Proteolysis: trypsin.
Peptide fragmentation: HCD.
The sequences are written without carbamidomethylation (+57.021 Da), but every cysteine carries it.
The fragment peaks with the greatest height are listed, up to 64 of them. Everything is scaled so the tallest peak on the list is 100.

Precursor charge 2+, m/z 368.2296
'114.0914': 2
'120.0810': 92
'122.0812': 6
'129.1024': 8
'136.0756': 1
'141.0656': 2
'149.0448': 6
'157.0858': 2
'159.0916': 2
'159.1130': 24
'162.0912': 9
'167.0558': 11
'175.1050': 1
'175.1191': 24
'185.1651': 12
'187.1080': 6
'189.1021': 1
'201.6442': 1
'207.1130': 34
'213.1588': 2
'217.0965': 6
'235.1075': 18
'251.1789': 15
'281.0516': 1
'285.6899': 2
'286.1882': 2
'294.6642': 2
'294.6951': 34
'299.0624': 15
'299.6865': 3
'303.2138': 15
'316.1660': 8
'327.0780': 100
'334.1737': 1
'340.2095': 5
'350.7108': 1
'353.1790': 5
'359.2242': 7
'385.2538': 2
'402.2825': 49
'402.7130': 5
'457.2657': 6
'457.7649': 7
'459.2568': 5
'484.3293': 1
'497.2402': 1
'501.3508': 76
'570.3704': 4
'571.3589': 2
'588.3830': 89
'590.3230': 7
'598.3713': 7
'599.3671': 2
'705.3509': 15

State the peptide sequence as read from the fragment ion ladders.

Precursor neutral mass is 734.445 Da (m/z 368.2296, charge state 2+).

The y ions, taken from the C-terminus, build up from water plus a proton (19.018):
y1 175.1191: +156.1013 = R
y2 303.2138: +128.0947 = K
y3 402.2825: +99.0687 = V
y4 501.3508: +99.0683 = V
y5 588.3830: +87.0322 = S
Step from the final y ion to the whole peptide (MH+): 147.07 = F

b series from the N-terminal end, starting value H+ (1.007):
b2 235.1075: +234.1002 = possibly A + Y, or F + S, or H + P (order not shown)
b3 334.1737: +99.0662 = V
From the last b ion to the whole peptide (MH+, less water): 383.27 = a stretch of undetermined residues

The matched sequence, FSVVKR, has a theoretical mass of 734.444 Da.

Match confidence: confident
Identified fragments: y(1) 175.1191, y(2) 303.2138, y(3) 402.2825, y(4) 501.3508, y(4)++ 251.1789, y(5) 588.3830, y(5)++ 294.6951, b(2) 235.1075, b(3) 334.1737, y(2)-NH3 286.1882, y(3)-NH3 385.2538, y(4)-NH3 484.3293, y(5)-H2O 570.3704, y(5)-NH3 571.3589, y(5)-H2O++ 285.6899, b(2)-H2O 217.0965, b(3)-H2O 316.1660, a(2) 207.1130, prec-H2O++ 359.2242, SV-CO internal 159.1130, SV internal 187.1080, immonium F 120.0810